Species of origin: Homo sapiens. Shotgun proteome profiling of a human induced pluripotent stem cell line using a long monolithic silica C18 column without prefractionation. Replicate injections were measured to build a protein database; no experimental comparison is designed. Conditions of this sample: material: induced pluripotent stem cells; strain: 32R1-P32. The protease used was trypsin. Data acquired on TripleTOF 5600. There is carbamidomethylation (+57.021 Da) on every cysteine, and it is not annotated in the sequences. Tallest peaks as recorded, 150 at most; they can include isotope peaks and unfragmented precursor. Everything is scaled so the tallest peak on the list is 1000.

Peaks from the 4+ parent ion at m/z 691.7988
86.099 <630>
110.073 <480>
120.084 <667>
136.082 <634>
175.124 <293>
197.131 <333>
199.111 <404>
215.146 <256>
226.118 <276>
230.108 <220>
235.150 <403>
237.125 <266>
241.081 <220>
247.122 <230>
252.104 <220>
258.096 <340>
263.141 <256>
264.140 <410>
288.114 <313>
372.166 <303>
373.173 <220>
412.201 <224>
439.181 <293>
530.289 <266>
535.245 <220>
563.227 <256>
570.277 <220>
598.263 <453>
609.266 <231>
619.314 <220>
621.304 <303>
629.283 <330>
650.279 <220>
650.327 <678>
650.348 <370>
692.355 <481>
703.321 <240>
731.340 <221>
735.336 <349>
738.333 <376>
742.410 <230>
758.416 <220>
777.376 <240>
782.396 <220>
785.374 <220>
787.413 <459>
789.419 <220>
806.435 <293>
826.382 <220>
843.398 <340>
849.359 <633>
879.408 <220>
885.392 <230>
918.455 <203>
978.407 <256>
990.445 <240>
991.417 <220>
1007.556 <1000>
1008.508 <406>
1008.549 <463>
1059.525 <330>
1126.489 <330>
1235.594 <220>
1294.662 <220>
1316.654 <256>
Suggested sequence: FPHHDNELAQSEAYFENDCWVR
Match confidence: 90%
Molecular formula: C122H166N34O39S
Precursor mass error: -4.0 ppm
Share of listed intensity explained: 16%
From protein: Cysteine--tRNA ligase, cytoplasmic (CARS1, P49589)
Residues: 371-392
Species: Homo sapiens
Precursor neutral mass: 2763.166 Da
Fragment assignments:
  110.073 imm H
  120.084 imm F
  439.181 b7++
  703.321 b12++
  735.336 y5
  849.359 y6
  885.392 b15-NH3++
  978.407 y7
  990.445 b8